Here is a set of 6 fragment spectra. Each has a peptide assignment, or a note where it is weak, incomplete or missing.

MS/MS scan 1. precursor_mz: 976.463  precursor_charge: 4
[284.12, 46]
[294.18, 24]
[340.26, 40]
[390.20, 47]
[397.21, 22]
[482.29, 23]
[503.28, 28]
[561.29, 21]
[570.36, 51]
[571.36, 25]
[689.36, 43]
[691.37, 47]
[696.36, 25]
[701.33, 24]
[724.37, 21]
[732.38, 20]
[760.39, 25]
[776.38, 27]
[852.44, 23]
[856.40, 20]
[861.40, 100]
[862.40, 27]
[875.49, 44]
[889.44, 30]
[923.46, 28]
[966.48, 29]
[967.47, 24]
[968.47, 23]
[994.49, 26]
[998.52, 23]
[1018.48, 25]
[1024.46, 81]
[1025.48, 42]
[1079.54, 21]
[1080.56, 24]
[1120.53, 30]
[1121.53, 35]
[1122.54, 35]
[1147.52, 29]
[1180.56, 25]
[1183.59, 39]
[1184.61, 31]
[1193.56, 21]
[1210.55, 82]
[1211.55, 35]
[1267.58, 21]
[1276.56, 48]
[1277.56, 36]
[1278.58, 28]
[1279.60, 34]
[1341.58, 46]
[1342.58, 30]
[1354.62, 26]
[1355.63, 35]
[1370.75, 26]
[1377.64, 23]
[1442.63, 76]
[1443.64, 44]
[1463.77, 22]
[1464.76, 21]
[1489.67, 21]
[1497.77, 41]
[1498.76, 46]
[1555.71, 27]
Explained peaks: -
Top candidate: unassigned
Measured neutral mass: 3901.823 Da

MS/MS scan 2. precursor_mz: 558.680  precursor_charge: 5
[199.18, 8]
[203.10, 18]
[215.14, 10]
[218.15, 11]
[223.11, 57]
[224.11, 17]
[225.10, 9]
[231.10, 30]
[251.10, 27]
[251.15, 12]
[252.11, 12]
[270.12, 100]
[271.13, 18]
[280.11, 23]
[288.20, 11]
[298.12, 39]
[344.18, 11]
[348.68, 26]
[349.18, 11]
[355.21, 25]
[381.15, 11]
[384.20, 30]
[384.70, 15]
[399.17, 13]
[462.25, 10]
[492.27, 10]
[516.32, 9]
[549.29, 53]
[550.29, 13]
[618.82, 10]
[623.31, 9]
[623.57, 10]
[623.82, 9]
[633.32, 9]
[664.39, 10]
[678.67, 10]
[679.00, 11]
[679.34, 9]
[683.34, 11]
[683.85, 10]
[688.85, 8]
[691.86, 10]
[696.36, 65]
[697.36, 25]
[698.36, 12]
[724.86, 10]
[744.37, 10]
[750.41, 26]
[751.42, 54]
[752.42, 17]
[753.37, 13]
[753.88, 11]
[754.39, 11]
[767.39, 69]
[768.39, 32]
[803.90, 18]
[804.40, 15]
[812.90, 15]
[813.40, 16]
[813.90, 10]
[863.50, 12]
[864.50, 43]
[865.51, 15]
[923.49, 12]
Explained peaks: -
Top candidate: none found
Measured neutral mass: 2788.364 Da

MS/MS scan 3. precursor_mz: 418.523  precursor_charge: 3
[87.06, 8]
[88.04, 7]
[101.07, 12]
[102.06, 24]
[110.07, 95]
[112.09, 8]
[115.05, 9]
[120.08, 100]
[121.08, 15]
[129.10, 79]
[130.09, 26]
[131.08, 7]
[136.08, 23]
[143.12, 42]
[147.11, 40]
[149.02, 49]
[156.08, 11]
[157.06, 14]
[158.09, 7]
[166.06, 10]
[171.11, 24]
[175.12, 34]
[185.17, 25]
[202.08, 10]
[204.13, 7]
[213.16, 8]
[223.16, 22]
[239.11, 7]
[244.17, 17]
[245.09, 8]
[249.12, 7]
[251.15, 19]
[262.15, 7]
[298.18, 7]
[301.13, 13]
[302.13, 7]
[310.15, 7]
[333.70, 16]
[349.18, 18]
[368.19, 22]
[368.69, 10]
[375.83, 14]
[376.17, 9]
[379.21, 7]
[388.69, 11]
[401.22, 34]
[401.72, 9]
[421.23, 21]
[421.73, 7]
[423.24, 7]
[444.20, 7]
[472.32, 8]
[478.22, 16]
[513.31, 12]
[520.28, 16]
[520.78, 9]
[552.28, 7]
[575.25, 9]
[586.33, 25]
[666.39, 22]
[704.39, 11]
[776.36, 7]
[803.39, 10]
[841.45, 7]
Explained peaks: y1 +R = 175.12; b4 = 401.22; y8-H3PO4++ = 421.73; y9-H3PO4++ = 478.22; b7-H2O++ = 368.69; b8-H3PO4++ = 379.21; a1 = 102.06; y1-H2O or y2++ = 157.06; Imm-H = 110.07
Top candidate: EALSSVS[+79.9663]TSHR - 0.25; EALS[+79.9663]SVSTSHR - 0.15; EALSSVST[+79.9663]SHR - 0.15; EALSS[+79.9663]VSTSHR - 0.10
Measured neutral mass: 1252.547 Da

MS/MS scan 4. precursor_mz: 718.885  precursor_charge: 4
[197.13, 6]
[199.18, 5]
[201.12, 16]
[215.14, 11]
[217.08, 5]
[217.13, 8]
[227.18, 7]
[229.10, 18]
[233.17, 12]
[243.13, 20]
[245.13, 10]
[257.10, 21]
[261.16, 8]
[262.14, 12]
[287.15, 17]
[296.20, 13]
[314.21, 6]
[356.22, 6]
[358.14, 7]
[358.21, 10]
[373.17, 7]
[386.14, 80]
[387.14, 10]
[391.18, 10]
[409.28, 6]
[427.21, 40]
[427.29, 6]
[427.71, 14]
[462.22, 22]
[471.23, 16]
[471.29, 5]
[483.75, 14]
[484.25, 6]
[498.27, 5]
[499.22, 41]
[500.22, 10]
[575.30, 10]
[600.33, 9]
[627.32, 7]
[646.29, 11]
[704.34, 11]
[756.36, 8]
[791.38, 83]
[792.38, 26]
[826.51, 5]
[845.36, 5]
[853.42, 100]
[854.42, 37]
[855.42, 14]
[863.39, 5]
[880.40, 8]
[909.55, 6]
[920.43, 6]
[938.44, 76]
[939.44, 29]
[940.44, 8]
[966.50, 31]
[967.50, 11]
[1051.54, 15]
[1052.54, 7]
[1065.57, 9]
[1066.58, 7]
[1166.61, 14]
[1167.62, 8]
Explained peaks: -
Top candidate: unidentified
Measured neutral mass: 2871.511 Da

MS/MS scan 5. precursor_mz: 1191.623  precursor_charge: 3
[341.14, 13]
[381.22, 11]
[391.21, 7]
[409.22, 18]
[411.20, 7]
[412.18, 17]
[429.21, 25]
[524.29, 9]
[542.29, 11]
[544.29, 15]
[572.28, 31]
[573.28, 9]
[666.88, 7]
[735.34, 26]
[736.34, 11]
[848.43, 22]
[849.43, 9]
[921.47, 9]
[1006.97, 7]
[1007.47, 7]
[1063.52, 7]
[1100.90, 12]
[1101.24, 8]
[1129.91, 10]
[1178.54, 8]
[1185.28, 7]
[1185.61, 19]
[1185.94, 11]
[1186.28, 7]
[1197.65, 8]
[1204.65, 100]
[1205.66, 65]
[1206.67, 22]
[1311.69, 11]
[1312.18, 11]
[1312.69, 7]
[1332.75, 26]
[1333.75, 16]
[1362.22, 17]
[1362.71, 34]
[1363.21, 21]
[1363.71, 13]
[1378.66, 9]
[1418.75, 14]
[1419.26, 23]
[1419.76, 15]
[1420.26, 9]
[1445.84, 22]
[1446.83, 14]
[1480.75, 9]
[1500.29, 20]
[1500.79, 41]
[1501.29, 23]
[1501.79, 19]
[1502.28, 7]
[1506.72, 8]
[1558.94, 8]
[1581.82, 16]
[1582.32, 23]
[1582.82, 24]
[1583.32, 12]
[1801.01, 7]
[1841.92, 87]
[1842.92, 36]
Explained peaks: -
Top candidate: no reliable match
Measured neutral mass: 3571.847 Da

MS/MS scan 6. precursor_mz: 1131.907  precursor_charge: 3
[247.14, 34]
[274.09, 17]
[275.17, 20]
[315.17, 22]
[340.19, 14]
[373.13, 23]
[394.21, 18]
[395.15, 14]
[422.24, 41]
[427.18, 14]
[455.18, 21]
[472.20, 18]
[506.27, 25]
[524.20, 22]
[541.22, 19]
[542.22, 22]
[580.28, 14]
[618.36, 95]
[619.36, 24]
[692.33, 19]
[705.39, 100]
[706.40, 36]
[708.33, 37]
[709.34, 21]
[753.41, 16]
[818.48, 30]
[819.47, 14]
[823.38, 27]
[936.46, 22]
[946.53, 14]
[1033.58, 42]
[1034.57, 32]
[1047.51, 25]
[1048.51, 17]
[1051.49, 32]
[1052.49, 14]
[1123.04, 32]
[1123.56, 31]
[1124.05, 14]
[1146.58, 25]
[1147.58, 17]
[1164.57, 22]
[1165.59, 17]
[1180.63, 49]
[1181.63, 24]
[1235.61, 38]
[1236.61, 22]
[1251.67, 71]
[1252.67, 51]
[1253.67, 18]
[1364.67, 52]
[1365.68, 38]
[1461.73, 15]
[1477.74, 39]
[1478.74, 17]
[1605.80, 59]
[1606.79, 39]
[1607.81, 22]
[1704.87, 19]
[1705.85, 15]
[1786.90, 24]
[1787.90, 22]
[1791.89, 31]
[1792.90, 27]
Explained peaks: -
Top candidate: none found
Measured neutral mass: 3392.699 Da

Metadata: The sample was prepared from Homo sapiens. Spectra were acquired on Q Exactive. Fragment masses are of low resolution, good to about 0.5 m/z.